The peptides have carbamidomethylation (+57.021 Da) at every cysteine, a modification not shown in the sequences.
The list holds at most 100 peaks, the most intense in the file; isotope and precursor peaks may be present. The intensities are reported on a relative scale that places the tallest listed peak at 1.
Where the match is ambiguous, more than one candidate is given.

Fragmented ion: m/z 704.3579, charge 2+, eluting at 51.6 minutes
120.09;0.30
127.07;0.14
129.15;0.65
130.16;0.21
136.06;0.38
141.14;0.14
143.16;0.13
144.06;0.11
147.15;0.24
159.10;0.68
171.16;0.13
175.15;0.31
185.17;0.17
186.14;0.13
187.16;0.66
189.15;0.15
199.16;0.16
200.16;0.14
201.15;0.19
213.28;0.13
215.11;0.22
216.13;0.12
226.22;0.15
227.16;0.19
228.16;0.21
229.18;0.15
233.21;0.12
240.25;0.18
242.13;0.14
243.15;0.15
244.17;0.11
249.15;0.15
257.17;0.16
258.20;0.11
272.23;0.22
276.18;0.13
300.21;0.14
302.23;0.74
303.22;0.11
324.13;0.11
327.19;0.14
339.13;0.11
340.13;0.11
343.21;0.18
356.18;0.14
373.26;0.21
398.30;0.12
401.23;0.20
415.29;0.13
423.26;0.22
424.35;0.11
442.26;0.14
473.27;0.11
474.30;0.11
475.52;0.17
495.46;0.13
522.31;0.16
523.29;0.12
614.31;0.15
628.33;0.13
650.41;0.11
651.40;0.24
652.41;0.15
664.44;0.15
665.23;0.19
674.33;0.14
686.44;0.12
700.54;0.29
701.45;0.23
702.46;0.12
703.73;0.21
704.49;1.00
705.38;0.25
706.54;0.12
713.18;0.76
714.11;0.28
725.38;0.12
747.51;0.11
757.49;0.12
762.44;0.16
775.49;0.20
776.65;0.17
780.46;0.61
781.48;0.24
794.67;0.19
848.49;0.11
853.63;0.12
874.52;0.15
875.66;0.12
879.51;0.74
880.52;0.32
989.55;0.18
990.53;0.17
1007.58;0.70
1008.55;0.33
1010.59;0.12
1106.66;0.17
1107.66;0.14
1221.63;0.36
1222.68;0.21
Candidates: {"SVDVQVEEVFTR": "very strong"}
Theoretical neutral mass: 1406.7042 Da | Error: -2.1 ppm | Intensity explained: 38% | Bond coverage: 10 of 11 | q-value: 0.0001 | Protein match: Dolichyl-diphosphooligosaccharide--protein glycosyltransferase subunit 1 (A0A913YBF1) | Stretches of unproven order: S1-V2
Peak annotations: Imm-F (120.09), a2 (159.10), y1 (175.15), b2 (187.16), y2 (276.18), b3 (302.23), a4 (373.26), b4 (401.23), y3 (423.26), y4 (522.31), b6 (628.33), y5 (651.40), b7 (757.49), y6-H2O (762.44), y6 (780.46), y6 M+1 (781.48), y7 (879.51), y7 M+1 (880.52), y8-H2O (989.55), y8 (1007.58), y8 M+1 (1008.55), y9 (1106.66), y9 M+1 (1107.66), y10 (1221.63), y10 M+1 (1222.68)

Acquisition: The sample derives from Exaiptasia diaphana. Conditions of this sample: material: host tissue fraction (symbionts removed). The peptides result from digestion with trypsin. Peptides were fragmented with HCD and the spectra were recorded on Orbitrap Fusion Lumos. MS2 resolution: low (0.5 m/z tolerance).